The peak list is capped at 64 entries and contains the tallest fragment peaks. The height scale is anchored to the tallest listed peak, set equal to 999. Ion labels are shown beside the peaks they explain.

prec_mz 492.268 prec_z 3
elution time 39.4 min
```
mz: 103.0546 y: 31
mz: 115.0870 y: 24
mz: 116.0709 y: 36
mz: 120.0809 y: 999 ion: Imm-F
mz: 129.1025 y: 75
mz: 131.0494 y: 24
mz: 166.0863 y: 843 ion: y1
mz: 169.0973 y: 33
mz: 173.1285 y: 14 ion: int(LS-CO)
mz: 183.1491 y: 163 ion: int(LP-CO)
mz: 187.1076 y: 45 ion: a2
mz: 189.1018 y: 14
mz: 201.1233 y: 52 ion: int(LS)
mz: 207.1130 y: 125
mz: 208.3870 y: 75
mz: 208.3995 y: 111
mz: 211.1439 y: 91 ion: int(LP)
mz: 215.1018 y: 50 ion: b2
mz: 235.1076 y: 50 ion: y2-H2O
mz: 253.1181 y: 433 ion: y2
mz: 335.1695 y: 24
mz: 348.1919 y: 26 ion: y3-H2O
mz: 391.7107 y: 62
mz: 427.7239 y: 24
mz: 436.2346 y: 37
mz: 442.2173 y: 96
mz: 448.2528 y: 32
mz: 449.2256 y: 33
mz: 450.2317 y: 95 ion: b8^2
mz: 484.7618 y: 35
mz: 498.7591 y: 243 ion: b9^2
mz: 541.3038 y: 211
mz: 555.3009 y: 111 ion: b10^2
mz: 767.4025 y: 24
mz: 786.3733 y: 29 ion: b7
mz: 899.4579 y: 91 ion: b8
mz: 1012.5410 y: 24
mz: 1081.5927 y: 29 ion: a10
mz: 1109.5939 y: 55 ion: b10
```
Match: VDKGDRDLPILSF, 0.99
Chemical formula: C66H107N17O21
Calculated monoisotopic mass: 1473.7827 Da
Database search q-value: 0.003
Precursor neutral mass: 1473.782 Da

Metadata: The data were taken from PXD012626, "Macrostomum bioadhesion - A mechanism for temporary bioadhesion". The sample was sourced from Macrostomum lignano. The sample: strain: DV1; material: adhesive footprints. Proteins were proteolysed with chymotrypsin. MS/MS on Q Exactive, fragmentation by HCD.